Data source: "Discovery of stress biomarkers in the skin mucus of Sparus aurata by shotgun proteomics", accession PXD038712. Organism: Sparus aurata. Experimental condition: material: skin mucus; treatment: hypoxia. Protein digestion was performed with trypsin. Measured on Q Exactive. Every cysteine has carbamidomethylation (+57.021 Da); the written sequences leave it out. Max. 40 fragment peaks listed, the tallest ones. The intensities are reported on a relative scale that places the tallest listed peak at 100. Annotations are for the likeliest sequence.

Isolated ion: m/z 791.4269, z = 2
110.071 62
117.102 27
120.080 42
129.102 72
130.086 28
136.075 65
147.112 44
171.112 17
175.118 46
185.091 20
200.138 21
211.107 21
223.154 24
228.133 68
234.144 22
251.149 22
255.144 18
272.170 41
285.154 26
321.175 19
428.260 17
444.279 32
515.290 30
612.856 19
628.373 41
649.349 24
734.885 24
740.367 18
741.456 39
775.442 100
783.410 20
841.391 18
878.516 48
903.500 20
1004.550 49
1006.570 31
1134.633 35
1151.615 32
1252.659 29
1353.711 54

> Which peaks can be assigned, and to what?
- y1, 175.118
- y2, 272.170
- y4, 428.260
- y5, 515.290
- y6, 628.373
- y7, 741.456
- y8, 878.516
- y9, 1006.570
- y11, 1134.633
- y12(2+), 649.349
- y14(2+), 734.885
- b2, 171.112
- b3, 285.154
- b8, 841.391
- y2-NH3, 255.144
- int HI-CO, 223.154
- int HI, 251.149
- Imm-H, 110.071
- Imm-Y, 136.075

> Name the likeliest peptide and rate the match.
IGNYGAQHILSGVPR, probability 0.99

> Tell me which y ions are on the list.
y1, y2, y4, y5, y6, y7, y8, y9, y11, y12 and y14.

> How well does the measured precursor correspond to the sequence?
m/z (calc) = 791.4284; error = -1.9 ppm.

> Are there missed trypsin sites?
No, none.